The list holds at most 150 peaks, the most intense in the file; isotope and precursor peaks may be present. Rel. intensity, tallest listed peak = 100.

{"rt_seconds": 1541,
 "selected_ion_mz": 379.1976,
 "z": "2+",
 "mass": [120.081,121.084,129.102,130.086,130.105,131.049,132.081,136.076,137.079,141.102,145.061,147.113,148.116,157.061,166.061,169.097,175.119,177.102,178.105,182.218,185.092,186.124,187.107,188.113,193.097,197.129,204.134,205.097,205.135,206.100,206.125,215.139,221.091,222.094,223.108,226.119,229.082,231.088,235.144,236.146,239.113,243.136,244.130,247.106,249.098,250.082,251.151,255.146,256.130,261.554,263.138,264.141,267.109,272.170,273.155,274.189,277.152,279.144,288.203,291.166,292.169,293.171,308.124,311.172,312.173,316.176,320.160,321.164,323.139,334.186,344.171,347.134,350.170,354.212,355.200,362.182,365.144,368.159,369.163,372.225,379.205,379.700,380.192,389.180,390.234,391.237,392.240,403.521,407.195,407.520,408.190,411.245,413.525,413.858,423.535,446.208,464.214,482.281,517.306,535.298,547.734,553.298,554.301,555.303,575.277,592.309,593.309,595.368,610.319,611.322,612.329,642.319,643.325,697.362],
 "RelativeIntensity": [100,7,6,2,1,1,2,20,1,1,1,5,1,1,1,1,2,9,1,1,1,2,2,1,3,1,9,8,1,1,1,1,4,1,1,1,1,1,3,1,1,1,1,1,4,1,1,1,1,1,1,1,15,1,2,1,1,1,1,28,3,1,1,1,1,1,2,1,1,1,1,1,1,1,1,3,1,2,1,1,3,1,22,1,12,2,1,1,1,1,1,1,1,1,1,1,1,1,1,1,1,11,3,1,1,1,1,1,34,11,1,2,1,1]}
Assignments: 120.081 Imm-F, 610.319 y6, 291.166 y3, 136.076 Imm-Y, 390.234 y4, 553.298 y5, 611.322 y6 iso1, 204.134 y2, 177.102 a2, 205.097 b2, 121.084 Imm-F iso1, 129.102 y1-H2O, 147.113 y1, 221.091 int. GY, 554.301 y5 iso1, 292.169 y3 iso1, 235.144 int. YV-CO, 193.097 int. GY-CO, 391.237 y4 iso1, 320.160 int. GYV, 130.086 y1-NH3, 186.124 y2-H2O, 368.159 b3, 273.155 y3-H2O, 187.107 y2-NH3, 612.329 y6 iso2, 407.195 int. GYVS, 137.079 Imm-Y iso1, 372.225 y4-H2O, 263.138 int. YV, 206.100 b2 iso1, 178.105 a2 iso1, 592.309 y6-H2O, 277.152 y5(2+), 321.164 int. GYV iso1, 222.094 int. GY iso1, 350.170 int. YVS, 555.303 y5 iso2, 148.116 y1 iso1, 264.141 int. YV iso1, 593.309 y6-H2O iso1, 236.146 int. YV-CO iso1, 244.130 int. VSG, 130.105 y1-H2O iso1, 226.119 int. VSG-H2O, 392.240 y4 iso2, 293.171 y3 iso2, 145.061 int. SG, 369.163 b3 iso1
Candidate: FGYVSGK (very strong, 99%)
PTMs: none | Precursor mass error: +0.0 ppm | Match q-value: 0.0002 | Stretches of unproven order: none

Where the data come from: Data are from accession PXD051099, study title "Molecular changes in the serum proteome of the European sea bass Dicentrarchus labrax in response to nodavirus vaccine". This one is from Dicentrarchus labrax. Experimental condition: material: blood serum. The enzyme used for digestion was trypsin. Mass spectrometer used: Orbitrap Exploris 480.